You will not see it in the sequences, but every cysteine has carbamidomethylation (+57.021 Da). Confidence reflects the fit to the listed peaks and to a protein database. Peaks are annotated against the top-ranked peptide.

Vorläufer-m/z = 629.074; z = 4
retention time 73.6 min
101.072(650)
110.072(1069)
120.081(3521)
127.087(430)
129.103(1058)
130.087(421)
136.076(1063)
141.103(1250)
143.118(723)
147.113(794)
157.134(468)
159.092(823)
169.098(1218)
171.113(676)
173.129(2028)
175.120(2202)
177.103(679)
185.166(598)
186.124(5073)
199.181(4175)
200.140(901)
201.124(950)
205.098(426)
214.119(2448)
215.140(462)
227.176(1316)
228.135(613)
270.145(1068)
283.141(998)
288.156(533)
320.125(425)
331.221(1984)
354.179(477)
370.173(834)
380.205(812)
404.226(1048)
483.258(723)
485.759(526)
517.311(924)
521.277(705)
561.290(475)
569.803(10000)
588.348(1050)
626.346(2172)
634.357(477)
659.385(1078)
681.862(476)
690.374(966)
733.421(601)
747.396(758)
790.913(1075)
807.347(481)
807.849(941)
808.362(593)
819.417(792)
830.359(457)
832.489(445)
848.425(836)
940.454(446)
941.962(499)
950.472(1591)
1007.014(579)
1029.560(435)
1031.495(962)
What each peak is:
y1: 175.120
y2: 331.221
y8(2+): 485.759
y9(2+): 521.277
y10(2+): 569.803
y10(3+): 380.205
y11(2+): 626.346
y12(2+): 690.374
y13(2+): 747.396
y14(2+): 790.913
y15(2+): 848.425
y17(2+): 950.472
y18(2+): 1007.014
b2: 214.119
y10-17(2+): 561.290
y12-17(2+): 681.862
y17-17(2+): 941.962
b3-18: 283.141
b4-18: 370.173
b5-18: 483.258
a2: 186.124
internal PA-28: 141.103
internal LG-28: 143.118
internal PA: 169.098
internal LG: 171.113
internal SI-28: 173.129
internal GF-28: 177.103
internal IL-28: 199.181
internal SI: 201.124
internal GF: 205.098
internal IL: 227.176
internal SSI-18: 270.145
internal SSI: 288.156
internal GFD: 320.125
internal PANA: 354.179
imm. Q: 101.072
imm. F: 120.081
Assignment: NVSSILGFDSNQLPANAPIEDRR, very high, 99%
Modifications: none; Elemental formula: C107H173N33O37; Theoretical neutral mass: 2512.2670 Da; Cleavages seen: 13 of 22; Protein: [Pyruvate dehydrogenase [acetyl-transferring]]-phosphatase 1, mitochondrial (PDP1, Q9P0J1); Protein positions: 105-127; Organism: Homo sapiens; Measured neutral mass: 2512.267 Da; Residues the ladder does not order: N1-V2, S3-I5, G7-F8, N16-D21

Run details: Source species: Homo sapiens. Sample details: material: bladder tissue; method: LC-MS/MS, Q Exactive HF. Enzymatic digestion was performed using trypsin. Frag. method: HCD.